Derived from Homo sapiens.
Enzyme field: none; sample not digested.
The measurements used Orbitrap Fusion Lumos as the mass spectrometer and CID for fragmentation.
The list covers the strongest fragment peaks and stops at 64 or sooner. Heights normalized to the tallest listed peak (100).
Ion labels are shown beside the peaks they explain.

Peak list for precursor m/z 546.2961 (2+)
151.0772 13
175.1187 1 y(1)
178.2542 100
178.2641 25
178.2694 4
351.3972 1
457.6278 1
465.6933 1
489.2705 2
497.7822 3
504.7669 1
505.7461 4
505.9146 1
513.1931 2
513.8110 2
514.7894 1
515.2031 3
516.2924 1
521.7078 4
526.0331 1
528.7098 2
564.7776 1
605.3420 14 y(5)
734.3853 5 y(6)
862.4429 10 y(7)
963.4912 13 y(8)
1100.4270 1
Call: KTQEPFSVR (99%)
Theoretical neutral mass: 1090.5771 Da | Mass error: +0.5 ppm | Explained intensity: 20% | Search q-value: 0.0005 | Species: Homo sapiens | Stretches of unproven order: P5-V8